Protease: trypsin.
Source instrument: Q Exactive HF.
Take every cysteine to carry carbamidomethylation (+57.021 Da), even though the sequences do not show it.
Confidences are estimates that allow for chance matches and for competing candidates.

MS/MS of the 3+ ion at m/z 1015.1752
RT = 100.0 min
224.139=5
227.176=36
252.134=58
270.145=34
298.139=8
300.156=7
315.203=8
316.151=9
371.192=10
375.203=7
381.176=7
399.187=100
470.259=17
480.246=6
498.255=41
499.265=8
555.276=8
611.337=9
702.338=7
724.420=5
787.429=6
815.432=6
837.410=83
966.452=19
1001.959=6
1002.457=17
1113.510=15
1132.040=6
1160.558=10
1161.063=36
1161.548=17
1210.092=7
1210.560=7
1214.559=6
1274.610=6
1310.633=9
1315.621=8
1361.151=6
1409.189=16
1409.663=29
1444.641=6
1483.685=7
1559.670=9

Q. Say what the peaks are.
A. 375.203 y3 | 837.410 y7 | 966.452 y8 | 1113.510 y9 | 1214.559 y10 | 1315.621 y11 | 1444.641 y12 | 1559.670 y13 | 1001.959 y17++ | 1132.040 y19++ | 1160.558 y20++ | 1210.092 y21++ | 1274.610 y22++ | 1409.189 y25++ | 227.176 b2 | 724.420 b7 | 252.134 internal-PTA-H2O | 270.145 internal-PTA | 300.156 internal-AEV | 399.187 internal-PTAE | 498.255 internal-PTAEV | 555.276 internal-PTAEVG

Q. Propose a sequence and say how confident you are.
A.
  LLPTAEVGFLGMVRDETTFEPTTYAER (0.99)

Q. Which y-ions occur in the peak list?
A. y3, y7, y8, y9, y10, y11, y12, y13, y17, y19, y20, y21, y22 and y25.

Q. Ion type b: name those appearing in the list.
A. b2 and b7.

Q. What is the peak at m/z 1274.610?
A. The m/z 1274.610 peak is y22++, meaning the last 22 residues (EVGFLGMVRDETTFEPTTYAER), charge 2+.